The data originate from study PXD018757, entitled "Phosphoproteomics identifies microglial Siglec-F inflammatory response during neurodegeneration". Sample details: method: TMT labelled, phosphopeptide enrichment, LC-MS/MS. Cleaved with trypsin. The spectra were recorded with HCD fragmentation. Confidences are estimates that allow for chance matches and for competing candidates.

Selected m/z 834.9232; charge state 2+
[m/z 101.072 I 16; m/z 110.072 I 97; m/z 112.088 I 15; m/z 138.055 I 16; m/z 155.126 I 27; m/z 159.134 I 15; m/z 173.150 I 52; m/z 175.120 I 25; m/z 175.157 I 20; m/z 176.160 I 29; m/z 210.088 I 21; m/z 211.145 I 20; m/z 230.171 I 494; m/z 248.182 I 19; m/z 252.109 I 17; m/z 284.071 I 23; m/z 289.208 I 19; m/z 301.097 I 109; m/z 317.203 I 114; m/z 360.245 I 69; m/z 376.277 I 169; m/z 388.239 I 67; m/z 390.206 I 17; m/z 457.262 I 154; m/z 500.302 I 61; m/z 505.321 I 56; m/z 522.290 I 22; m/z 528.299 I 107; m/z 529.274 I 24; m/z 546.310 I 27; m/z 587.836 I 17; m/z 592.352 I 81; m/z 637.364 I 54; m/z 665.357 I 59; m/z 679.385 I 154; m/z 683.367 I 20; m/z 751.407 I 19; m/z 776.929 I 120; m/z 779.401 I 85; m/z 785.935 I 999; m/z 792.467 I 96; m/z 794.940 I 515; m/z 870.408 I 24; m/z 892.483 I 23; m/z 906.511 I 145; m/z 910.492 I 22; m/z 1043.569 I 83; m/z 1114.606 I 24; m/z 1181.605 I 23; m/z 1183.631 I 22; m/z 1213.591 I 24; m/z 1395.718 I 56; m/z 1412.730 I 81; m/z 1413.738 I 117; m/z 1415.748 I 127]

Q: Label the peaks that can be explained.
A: imm. H at 110.072; tag ion at 230.171; internal HN at 252.109; a1 at 289.208; b1 at 317.203; a2 at 360.245; y1 at 376.277; b2 at 388.239; b6-H3PO4^2 at 390.206; b3-H3PO4 at 457.262; y2 at 505.321; y7^2 at 522.290; b4-H3PO4 at 528.299; y3 at 592.352; b5-H3PO4 at 665.357; y4 at 679.385; b6-H3PO4 at 779.401; p-H3PO4^2 at 785.935; y5 at 792.467; b7-H3PO4 at 892.483; y6 at 906.511; y7 at 1043.569; y8 at 1114.606; y9-H3PO4 at 1183.631

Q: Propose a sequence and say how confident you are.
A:
1) (tmt)-SAS(ph)AHNLSSEK(tmt) [99%]

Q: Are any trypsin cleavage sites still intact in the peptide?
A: No missed sites.